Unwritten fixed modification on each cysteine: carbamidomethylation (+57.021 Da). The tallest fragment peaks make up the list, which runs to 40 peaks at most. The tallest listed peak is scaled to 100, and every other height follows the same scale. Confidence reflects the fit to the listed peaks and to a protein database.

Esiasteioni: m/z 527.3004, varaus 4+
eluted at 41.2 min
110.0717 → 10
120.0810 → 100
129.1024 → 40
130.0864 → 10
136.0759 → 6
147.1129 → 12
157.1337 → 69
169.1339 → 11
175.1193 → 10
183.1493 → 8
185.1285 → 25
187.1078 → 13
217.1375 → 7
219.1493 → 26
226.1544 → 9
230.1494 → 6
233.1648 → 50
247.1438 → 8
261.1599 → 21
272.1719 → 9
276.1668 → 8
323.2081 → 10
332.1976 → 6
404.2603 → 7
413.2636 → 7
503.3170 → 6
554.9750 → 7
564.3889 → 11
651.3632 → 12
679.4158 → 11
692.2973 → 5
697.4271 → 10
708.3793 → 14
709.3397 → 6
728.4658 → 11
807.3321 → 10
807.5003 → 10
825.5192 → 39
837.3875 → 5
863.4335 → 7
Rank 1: ALFLMTKSNFQPPKLKDK
Estimated confidence: highly likely
Competing matches: nothing close
Calculated mass: 2105.1707 Da
Mass error: +0.8 ppm
Bond coverage: 7 of 17
Taxon: Homo sapiens
Residues whose order the peaks leave open: A1-L2, L4-K7, S8-Q11, P13-K14, L15-D17
Peak labels:
147.11 → y1
503.32 → y4
728.47 → y6
825.52 → y7
413.26 → y7 2+
651.36 → y11 2+
185.13 → b2
332.20 → b3
129.10 → y1-H2O
130.09 → y1-NH3
187.11 → y3-NH3 2+
404.26 → y7-H2O 2+
157.13 → a2
226.15 → int. PK
230.15 → int. TK
233.16 → int. LF-CO
261.16 → int. LF
323.21 → int. PPK
564.39 → int. PPKLK
679.42 → int. PPKLKD
120.08 → imm. F

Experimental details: The analysed material came from Homo sapiens. Proteins were digested with trypsin. Fragmentation | HCD.